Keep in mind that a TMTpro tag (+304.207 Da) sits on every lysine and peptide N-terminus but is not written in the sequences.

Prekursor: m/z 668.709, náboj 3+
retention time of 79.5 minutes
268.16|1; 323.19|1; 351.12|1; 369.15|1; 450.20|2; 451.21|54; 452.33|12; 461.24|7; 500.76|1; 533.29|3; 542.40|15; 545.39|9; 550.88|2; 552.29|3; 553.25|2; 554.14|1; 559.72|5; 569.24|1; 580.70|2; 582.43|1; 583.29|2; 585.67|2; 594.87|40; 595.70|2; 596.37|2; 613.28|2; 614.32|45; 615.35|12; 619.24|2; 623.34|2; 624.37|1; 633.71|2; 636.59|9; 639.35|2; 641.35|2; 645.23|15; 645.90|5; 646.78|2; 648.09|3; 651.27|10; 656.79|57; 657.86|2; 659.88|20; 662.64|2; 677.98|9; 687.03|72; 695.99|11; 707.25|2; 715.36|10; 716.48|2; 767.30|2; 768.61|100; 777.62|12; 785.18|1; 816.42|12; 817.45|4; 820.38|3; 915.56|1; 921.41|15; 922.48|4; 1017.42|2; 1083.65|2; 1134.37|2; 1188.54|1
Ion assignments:
451.21	y1
614.32	y2
715.36	y3
816.42	y4
1083.65	y7
542.40	y7^2
820.38	b5
921.41	b6
461.24	b6^2
545.39	b8^2
1188.54	b9
594.87	b9^2
645.23	b10^2
695.99	b11^2
777.62	b12^2
533.29	y7-H2O^2
585.67	b9-H2O^2
687.03	b11-H2O^2
768.61	b12-H2O^2
662.64	precursor-H2O^3
452.33	y1 M+1
615.35	y2 M+1
716.48	y3 M+1
817.45	y4 M+1
922.48	b6 M+1
Candidate peptides:
* DASELTPAVTTYK, very high, 99%
Modified residues: only the fixed ones
Elemental formula: C77[13C]14H148N16[15N]4O29
Intensity explained: 73%
Bonds covered: 7 of 12
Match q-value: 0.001
Protein match: Immunoglobulin G-binding protein G (spg, P06654)
Protein's organism: Streptococcus sp.

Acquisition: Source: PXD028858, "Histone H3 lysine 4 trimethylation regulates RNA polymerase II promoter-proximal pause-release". The sample originates from Mus musculus. The protease here was trypsin. Acquisition: CID on Orbitrap Fusion Lumos. The fragment scans are low resolution (about ±0.5 m/z).